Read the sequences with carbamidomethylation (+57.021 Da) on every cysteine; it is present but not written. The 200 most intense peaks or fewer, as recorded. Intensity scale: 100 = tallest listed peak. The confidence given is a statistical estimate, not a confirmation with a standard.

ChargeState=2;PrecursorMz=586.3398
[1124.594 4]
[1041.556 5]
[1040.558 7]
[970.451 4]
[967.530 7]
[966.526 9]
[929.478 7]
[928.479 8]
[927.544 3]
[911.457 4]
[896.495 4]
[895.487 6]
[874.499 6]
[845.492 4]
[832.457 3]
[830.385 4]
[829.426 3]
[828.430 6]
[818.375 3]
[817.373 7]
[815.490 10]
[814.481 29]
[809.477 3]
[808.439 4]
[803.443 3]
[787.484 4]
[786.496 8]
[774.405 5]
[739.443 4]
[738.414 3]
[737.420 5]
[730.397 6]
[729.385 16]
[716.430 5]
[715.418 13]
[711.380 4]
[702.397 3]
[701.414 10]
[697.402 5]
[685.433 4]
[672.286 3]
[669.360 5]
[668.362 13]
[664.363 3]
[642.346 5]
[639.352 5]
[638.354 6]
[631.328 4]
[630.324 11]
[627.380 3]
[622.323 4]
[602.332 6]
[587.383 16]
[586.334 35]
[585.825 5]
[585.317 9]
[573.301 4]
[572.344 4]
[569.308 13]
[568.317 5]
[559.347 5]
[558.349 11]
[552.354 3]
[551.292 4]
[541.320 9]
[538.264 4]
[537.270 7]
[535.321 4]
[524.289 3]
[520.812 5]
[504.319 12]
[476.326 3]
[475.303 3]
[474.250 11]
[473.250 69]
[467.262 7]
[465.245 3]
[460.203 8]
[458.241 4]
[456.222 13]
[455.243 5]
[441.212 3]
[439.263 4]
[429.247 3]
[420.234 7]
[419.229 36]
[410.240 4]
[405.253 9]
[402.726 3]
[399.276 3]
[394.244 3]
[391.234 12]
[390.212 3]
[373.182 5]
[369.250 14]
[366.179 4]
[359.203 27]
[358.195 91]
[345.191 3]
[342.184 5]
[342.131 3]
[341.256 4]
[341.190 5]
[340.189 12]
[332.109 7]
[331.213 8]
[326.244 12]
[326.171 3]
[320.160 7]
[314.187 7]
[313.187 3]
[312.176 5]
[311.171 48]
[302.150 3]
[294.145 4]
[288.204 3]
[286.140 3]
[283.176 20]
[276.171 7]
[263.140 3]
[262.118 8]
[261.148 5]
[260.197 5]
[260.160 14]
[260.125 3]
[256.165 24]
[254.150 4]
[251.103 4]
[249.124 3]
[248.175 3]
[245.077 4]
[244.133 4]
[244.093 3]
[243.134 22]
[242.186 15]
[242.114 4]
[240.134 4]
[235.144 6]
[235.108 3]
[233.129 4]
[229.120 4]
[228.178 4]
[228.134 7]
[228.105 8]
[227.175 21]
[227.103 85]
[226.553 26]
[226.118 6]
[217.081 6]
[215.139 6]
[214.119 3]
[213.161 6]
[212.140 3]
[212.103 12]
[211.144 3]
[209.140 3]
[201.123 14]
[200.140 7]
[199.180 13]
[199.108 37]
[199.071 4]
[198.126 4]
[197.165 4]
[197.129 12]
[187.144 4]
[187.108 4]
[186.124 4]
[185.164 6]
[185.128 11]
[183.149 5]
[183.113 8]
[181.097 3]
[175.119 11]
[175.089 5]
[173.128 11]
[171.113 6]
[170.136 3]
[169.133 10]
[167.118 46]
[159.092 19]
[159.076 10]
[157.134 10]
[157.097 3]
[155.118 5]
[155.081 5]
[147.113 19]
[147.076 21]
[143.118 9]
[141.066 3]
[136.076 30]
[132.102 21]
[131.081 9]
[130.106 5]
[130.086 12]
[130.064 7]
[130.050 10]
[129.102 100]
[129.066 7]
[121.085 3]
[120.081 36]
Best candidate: IKYVPGGVPEI
Confidence in the match: 99%
PTMs: none; Theoretical neutral mass: 1170.6649 Da; Precursor error: +0.2 ppm; Explained intensity: 16%; Bond coverage: 7 of 10; Organism: Fervidobacterium pennivorans; Observed mass: 1170.665 Da; Residues whose order the peaks leave open: I1-K2, P5-G7
Fragment annotation: {"132.10": "y1", "261.15": "y2", "358.20": "y3", "668.36": "y7", "242.19": "b2", "405.25": "b3", "504.32": "b4", "715.42": "b7", "814.48": "b8", "1040.56": "b10", "243.13": "y2-H2O", "340.19": "y3-H2O", "439.26": "y4-H2O", "697.40": "b7-H2O", "476.33": "a4", "136.08": "Y immonium", "341.19": "y3-H2O iso1", "669.36": "y7 iso1", "815.49": "b8 iso1", "1041.56": "b10 iso1"}
Likely also present: TGTVTDDVASAVSEFKK (3+, m/z 585.63): y1 147.11, b2 159.08, b3 260.13, y5 638.35, y6 737.42, y8 895.49, y9 966.53

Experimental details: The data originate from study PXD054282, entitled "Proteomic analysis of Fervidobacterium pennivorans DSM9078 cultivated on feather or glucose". Sample source (organism): Fervidobacterium pennivorans DSM 9078. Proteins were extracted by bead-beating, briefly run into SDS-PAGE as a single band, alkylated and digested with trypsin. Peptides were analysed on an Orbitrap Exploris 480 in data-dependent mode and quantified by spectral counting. Sample details: strain: DSM 9078; genome: CP003260. Digestion was done with trypsin. Spectrometer: Orbitrap Exploris 480.